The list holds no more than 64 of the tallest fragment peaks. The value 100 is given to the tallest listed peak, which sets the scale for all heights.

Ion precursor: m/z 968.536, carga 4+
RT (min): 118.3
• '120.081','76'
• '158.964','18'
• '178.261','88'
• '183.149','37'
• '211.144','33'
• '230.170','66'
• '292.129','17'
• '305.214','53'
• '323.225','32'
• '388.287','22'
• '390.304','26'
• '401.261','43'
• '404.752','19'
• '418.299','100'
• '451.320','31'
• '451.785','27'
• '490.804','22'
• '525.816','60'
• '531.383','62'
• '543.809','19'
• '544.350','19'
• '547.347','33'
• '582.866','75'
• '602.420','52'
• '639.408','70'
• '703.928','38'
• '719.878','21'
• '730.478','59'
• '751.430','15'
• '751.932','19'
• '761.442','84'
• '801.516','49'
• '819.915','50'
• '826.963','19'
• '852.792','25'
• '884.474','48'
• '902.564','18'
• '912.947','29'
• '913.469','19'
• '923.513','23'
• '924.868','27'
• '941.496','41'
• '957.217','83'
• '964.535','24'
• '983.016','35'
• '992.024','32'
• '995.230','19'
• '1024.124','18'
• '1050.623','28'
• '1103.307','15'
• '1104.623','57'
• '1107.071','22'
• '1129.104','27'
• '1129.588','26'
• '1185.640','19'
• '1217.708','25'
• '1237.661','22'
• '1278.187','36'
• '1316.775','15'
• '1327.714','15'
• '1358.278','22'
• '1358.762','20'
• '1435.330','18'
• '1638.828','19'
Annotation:
- 305.214: intact tag
- 390.304: a1+
- 404.752: y4++
- 418.299: b1+
- 451.320: y1+
- 525.816: y6++
- 531.383: b2+
- 602.420: b3+
- 719.878: y10++
- 730.478: b4+
- 801.516: b5+
- 819.915: y12++
- 902.564: b6+
- 912.947: y14++
- 1024.124: b14++
- 1050.623: y6+
- 1104.623: b8+
- 1129.104: y15++
- 1185.640: y16++
- 1217.708: b9+
- 1278.187: y18++
- 1316.775: b10+
- 1327.714: y19++
- 1638.828: y12+
Rank 1: [TMTpro]-ILAQATSDLVNAIK[TMTpro]ADAEGESDLENSRK[TMTpro] [0.99]
Theoretical neutral mass: 3870.1156 Da
Intensity explained: 39%
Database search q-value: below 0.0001
Organism: Mus musculus
Precursor neutral mass: 3870.115 Da

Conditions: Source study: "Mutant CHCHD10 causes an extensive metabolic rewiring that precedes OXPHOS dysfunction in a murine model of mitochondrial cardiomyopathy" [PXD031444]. The sample comes from Mus musculus. Experimental condition: material: heart. Proteolysis was carried out with trypsin. Fragmentation was carried out by HCD, with Orbitrap Fusion Lumos as the instrument.